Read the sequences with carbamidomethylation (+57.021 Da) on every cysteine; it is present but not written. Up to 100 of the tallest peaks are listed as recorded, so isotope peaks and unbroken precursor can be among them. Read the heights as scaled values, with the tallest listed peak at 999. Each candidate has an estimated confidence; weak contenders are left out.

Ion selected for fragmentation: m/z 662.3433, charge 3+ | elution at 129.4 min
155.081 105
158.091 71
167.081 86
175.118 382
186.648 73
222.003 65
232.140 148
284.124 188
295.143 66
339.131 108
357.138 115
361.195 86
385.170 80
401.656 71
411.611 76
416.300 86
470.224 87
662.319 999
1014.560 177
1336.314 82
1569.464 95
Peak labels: 155.08 b2, 158.09 y1-NH3, 175.12 y1, 339.13 b4-H2O, 357.14 b4, 385.17 int PSEA, 416.30 y3, 470.22 b5, 1014.56 y9
Best candidate: PGSDLIQMEPSEAVDKLR (confidence 90%)
Precursor error: +7.3 ppm; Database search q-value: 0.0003; Neutral mass: 1984.008 Da

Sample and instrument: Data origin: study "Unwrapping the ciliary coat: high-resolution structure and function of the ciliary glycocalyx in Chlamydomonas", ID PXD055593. Derived from Chlamydomonas reinhardtii. The sample: strain: M32; genotype: wild type; material: isolated cilia. Enzymatic digestion was performed using trypsin. Recorded with HCD fragmentation (instrument: Q Exactive HF).